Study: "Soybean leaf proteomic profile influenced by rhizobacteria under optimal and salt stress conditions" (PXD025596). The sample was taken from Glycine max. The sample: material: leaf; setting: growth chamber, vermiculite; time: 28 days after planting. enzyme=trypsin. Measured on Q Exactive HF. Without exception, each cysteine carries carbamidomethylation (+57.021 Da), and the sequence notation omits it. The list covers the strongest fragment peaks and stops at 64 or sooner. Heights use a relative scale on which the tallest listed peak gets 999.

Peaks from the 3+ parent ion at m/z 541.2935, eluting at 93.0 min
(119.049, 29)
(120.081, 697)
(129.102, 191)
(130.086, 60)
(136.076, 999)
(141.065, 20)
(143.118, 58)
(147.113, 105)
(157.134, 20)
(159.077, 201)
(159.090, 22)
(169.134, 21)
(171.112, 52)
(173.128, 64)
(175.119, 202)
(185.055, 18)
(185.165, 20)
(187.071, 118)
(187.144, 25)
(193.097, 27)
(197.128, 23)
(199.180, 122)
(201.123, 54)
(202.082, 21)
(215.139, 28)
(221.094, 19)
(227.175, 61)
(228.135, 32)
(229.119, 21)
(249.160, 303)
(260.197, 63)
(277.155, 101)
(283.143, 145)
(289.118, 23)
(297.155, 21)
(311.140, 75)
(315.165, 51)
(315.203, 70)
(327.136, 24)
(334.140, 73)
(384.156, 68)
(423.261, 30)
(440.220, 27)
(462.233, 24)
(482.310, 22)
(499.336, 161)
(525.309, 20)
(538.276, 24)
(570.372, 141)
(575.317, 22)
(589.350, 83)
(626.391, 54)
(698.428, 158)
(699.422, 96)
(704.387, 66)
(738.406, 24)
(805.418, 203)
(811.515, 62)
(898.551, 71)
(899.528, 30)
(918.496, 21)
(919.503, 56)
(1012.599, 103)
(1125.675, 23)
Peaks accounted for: y_1 +R 175.119; y_4 +PVK 499.336; y_5 +A 570.372; y_6 +Q 698.428; y_7 +L 811.515; y_8 +S 898.551; y_9 +N 1012.599; y_10 +L 1125.675; b_2 +DA 187.071; b_3 +F 334.140; y_4-NH3 482.310; a_2 159.077; int. PV-CO 169.134; int. SL-CO 173.128; int. PV 197.128; int. SL 201.123; int. NS 202.082; int. LN 228.135; int. YL-CO 249.160; int. YL 277.155; int. FY-CO 283.143; int. QAP 297.155; int. FY 311.140; int. LNS 315.165; immonium F 120.081; immonium Y 136.076
Interpretation: DAFYLNSLQAPVKR (secure, 99%)
Modified residues: none
Matched intensity: 67%
Bonds covered: 10 of 13
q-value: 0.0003
Protein's organism: Glycine max
Precursor neutral mass: 1620.859 Da
Stretches of unproven order: D1-A2, P11-K13